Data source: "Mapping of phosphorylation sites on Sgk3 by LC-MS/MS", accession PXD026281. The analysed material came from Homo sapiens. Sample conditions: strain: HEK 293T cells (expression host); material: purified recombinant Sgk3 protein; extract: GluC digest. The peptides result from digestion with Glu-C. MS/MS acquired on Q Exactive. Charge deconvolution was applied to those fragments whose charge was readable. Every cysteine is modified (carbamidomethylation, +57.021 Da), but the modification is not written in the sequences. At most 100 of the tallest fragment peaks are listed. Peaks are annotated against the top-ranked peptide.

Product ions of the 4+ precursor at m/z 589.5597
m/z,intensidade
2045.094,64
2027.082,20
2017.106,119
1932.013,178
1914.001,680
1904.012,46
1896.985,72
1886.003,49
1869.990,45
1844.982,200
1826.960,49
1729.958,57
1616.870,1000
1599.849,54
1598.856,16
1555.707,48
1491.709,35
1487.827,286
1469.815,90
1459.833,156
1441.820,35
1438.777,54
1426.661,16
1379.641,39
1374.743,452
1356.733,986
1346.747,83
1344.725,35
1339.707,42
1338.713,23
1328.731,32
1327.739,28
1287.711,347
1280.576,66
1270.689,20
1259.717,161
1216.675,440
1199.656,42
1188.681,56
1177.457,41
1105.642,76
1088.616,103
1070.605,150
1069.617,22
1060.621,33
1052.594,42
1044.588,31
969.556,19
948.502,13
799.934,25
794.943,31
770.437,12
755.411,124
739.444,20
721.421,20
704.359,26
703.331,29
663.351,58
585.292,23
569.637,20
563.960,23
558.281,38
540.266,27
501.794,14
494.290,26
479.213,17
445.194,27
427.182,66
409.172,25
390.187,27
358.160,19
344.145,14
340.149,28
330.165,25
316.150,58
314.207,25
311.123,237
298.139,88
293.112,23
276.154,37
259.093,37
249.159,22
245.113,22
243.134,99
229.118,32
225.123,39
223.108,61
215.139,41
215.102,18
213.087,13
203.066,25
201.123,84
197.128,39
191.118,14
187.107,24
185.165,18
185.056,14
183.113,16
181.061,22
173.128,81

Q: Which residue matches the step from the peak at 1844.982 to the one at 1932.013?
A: Between the peaks lies a gap of 87.031, matching serine (S), for which the residue mass is 87.032.

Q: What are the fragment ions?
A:
- y2, 311.12
- b9 2+, 494.29
- b10, 1088.62
- b11, 1216.68
- b12, 1287.71
- b13, 1374.74
- b14, 1487.83
- b15, 1616.87
- b16, 1729.96
- b17, 1844.98
- b18, 1932.01
- b19, 2045.09
- y2-H2O, 293.11
- b9-H2O, 969.56
- b10-H2O, 1070.61
- b11-NH3, 1199.66
- b12-NH3, 1270.69
- b13-H2O, 1356.73
- b14-H2O, 1469.82
- b15-H2O, 1598.86
- b15-NH3, 1599.85
- b15-H2O 2+, 799.93
- b17-H2O, 1826.96
- b18-H2O, 1914.00
- b19-H2O, 2027.08
- a10, 1060.62
- a11, 1188.68
- a12, 1259.72
- a13, 1346.75
- a14, 1459.83
- a18, 1904.01
- a19, 2017.11
- internal-LS-CO, 173.13
- internal-LS-H2O, 183.11
- internal-DS-H2O, 185.06
- internal-TL-H2O, 197.13
- internal-LS, 201.12
- internal-DS, 203.07
- internal-TL, 215.14
- internal-IE-H2O, 225.12
- internal-ID, 229.12
- internal-IE, 243.13
- internal-IDS-H2O, 298.14
- internal-IDS, 316.15
- internal-SIE, 330.17
- internal-EID-H2O, 340.15
- internal-EID, 358.16
- internal-EIDS, 445.19
- internal-DSLY, 479.21

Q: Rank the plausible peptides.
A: RAKRTLSSSTQASIEIDSLYE, confident, 99%

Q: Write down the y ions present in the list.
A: y2.